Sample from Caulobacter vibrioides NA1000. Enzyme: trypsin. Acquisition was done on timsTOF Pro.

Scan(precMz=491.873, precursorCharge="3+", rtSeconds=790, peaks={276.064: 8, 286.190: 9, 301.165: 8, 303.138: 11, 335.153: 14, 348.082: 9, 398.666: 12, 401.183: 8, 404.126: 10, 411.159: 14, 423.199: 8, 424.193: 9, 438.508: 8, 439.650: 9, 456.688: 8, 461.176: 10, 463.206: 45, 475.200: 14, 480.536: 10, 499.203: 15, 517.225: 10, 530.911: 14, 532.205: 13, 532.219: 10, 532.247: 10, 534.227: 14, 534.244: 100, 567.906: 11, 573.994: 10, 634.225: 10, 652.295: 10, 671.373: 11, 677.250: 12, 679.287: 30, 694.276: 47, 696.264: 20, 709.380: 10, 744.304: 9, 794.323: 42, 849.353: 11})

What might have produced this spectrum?
1) GKDC(cam)AFTC(cam)AQC(cam)R: almost certain

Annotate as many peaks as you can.
int DC(cam): 276.064
y2: 335.153
b4: 461.176
y3: 463.206
int KDC(cam)A: 475.200
y4-NH3: 517.225
b5: 532.219
y4: 534.244
y5-NH3: 677.250
b6: 679.287
y5: 694.276

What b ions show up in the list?
b4, b5 and b6.

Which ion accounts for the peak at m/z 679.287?
m/z 679.287 is labelled b6, which refers to the first 6 residues (GKDCAF), charge 1+.

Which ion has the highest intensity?
The ion y4 gives the peak at m/z 534.244; it corresponds to the last 4 residues (AQCR), charge 1+.